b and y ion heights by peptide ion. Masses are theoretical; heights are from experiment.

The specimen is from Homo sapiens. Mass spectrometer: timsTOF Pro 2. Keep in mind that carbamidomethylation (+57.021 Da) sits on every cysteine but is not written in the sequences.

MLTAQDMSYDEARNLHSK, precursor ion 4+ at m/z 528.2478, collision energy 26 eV
> 245.132:16 [b2+]
> 346.180:14 [b3+]
> 413.238:6 [y7++]
> 417.217:8 [b4+]
> 477.759:16 [y8++]
> 484.288:4 [y4+]
> 535.273:15 [y9++]
> 545.275:1 [b5+]
> 616.805:33 [y10++]
> 660.302:43 [b6+]
> 660.321:100 [y11++]
> 725.841:29 [y12++]
> 754.432:15 [y6+]
> 783.354:18 [y13++]
> 825.469:7 [y7+]
> 847.384:14 [y14++]
> 878.375:9 [b8+]
> 882.902:8 [y15++]
> 933.426:16 [y16++]
> 954.512:9 [y8+]
> 1069.538:10 [y9+]

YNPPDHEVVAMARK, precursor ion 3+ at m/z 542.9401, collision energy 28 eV
> 278.114:17 [b2+]
> 338.202:11 [y6++]
> 374.251:15 [y3+]
> 452.258:17 [y8++]
> 505.292:11 [y4+]
> 520.787:12 [y9++]
> 576.329:5 [y5+]
> 578.301:7 [y10++]
> 626.827:12 [y11++]
> 675.353:100 [y12++]
> 675.397:8 [y6+]
> 732.375:12 [y13++]
> 740.854:8 [b13++]
> 774.465:7 [y7+]
> 903.508:11 [y8+]
> 952.416:1 [b8+]
> 1040.567:6 [y9+]
> 1155.594:5 [y10+]
> 1252.647:8 [y11+]

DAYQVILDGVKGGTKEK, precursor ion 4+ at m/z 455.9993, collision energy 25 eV
> 350.135:75 [b3+]
> 374.222:100 [y7++]
> 423.756:69 [y8++]
> 452.267:62 [y9++]
> 478.193:63 [b4+]
> 509.780:95 [y10++]
> 566.322:48 [y11++]
> 577.262:35 [b5+]
> 619.341:70 [y6+]
> 672.398:77 [y13++]
> 747.436:54 [y7+]
> 846.504:40 [y8+]
> 903.526:14 [y9+]
> 1018.553:59 [y10+]
> 1131.637:36 [y11+]

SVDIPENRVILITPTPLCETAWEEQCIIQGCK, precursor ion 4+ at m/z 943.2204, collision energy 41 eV
> 302.135:16 [b3+]
> 364.165:95 [y3+]
> 415.219:71 [b4+]
> 439.715:60 [y7++]
> 492.223:47 [y4+]
> 605.308:31 [y5+]
> 725.826:44 [y11++]
> 725.917:50 [b13++]
> 774.443:52 [b14++]
> 873.493:100 [b16++]
> 876.390:91 [y14++]
> 878.422:85 [y7+]
> 1010.527:35 [b9+]
> 1061.474:80 [y17++]
> 1111.998:81 [y18++]
> 1160.524:92 [y19++]
> 1264.566:51 [y10+]

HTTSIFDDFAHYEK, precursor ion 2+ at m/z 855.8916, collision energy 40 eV
> 239.114:80 [b2+]
> 427.194:61 [b4+]
> 439.219:71 [y3+]
> 540.278:75 [b5+]
> 576.278:80 [y4+]
> 647.315:53 [y5+]
> 687.346:77 [b6+]
> 794.383:9 [y6+]
> 802.373:49 [b7+]
> 909.410:45 [y7+]
> 917.400:28 [b8+]
> 1024.437:62 [y8+]
> 1135.505:37 [b10+]
> 1171.505:100 [y9+]
> 1284.589:15 [y10+]
> 1371.622:14 [y11+]
> 1472.669:65 [y12+]
> 1573.717:91 [y13+]

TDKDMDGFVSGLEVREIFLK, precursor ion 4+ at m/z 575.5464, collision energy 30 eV
> 407.265:31 [y3+]
> 460.204:31 [b4+]
> 573.848:14 [y9++]
> 602.358:33 [y10++]
> 645.874:100 [y11++]
> 649.392:16 [y5+]
> 695.409:39 [y12++]
> 706.271:46 [b6+]
> 763.293:30 [b7+]
> 910.361:54 [b8+]
> 946.957:38 [b17++]
> 1033.604:35 [y8+]